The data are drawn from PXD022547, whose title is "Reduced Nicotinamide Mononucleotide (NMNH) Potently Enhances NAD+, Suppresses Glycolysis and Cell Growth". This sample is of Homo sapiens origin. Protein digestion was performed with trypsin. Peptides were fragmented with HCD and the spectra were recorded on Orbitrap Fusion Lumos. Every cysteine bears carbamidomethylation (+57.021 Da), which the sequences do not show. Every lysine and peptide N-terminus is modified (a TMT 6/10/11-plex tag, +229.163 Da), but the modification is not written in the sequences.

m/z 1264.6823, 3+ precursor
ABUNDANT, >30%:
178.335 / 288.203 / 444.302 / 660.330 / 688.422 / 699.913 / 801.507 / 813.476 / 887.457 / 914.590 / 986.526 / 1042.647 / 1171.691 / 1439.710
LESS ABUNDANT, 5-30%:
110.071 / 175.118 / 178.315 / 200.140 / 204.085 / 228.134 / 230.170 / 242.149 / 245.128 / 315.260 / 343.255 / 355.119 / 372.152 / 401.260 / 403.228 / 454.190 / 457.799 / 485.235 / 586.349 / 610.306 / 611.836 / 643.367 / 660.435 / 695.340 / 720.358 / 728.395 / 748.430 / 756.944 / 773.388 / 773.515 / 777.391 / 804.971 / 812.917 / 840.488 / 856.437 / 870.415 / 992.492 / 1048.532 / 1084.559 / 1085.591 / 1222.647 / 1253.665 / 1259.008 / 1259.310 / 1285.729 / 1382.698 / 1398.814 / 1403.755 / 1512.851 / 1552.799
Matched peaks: 175.118 = y1 | 288.203 = y2 | 403.228 = y3 | 660.330 = y6 | 887.457 = y8 | 986.526 = y9 | 1085.591 = y10 | 1222.647 = y11 | 611.836 = y11++ | 1382.698 = y12 | 1439.710 = y13 | 720.358 = y13++ | 1552.799 = y14 | 1048.532 = y20++ | 1084.559 = y30+++ | 343.255 = b1 | 444.302 = b2 | 688.422 = b4 | 801.507 = b5 | 914.590 = b6 | 1042.647 = b7 | 1171.691 = b8 | 1285.729 = b9 | 1398.814 = b10 | 1512.851 = b11 | 1403.755 = b24++ | 315.260 = a1 | 773.515 = a5 | 1259.008 = prec-NH3+++ | 200.140 = int(NL-CO) | 228.134 = int(NL) | 242.149 = int(IQ) | 245.128 = int(PF) | 355.119 = int(GCH) | 372.152 = int(QEN) | 485.235 = int(IQEN) | 728.395 = int(PFIIQE) | 110.071 = imm H | 230.170 = cleaved tag
Peptide call: LTPFIIQENLNLALNSASAIGCHVVNIGAEDLR
Probability: 0.99
Other possibilities: nothing close
Monoisotopic mass: 3791.0243 Da; Share of listed intensity explained: 69%; Species: Homo sapiens